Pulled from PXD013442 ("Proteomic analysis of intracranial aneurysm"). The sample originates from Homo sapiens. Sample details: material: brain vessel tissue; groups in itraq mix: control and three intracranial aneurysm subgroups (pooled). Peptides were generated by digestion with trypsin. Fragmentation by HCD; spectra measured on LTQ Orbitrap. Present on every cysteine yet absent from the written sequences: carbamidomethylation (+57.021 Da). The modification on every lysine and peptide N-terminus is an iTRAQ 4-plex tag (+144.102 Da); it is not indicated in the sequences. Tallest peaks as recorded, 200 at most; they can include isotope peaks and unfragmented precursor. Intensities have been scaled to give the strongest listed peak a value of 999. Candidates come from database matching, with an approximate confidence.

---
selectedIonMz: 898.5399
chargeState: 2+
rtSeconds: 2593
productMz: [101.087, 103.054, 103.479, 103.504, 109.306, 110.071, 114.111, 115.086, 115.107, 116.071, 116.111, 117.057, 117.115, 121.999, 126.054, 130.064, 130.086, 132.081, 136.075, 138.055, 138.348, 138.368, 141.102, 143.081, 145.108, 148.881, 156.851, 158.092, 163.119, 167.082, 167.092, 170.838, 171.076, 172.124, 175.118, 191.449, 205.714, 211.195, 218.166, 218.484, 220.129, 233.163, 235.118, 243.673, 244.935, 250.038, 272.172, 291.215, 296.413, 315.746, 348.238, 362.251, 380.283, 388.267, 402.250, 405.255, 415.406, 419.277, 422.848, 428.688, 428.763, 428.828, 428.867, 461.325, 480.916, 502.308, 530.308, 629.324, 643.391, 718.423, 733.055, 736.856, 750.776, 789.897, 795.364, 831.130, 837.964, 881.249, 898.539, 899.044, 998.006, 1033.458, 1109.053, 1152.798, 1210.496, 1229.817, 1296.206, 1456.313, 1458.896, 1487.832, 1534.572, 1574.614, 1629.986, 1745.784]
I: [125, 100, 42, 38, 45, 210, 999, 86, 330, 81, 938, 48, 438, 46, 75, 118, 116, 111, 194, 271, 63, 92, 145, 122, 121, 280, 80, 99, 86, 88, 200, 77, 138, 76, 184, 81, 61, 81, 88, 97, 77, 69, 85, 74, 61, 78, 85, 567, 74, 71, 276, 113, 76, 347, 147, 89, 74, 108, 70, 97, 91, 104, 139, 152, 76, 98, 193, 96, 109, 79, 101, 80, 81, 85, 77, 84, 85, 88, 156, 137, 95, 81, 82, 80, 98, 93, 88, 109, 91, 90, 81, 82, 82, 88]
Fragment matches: 114.111: reporter ion; 116.111: reporter ion; 291.215: y1; 117.115: reporter ion; 115.107: reporter ion; 348.238: y2; 136.075: imm(Y); 530.308: b4; 898.539: parent²⁺; 461.325: y3; 402.250: b3; 899.044: parent²⁺ iso1; 145.108: whole tag; 643.391: b5; 218.166: a1; 718.423: y5
First choice: TVGQLYKEQLGK
Certainty: 99%
Modified residues: only the fixed ones | Precursor mass error: +4.6 ppm | Share of listed intensity explained: 39% | Cleavages seen: 7 of 11 | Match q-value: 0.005 | Protein's organism: Homo sapiens | Measured neutral mass: 1795.065 Da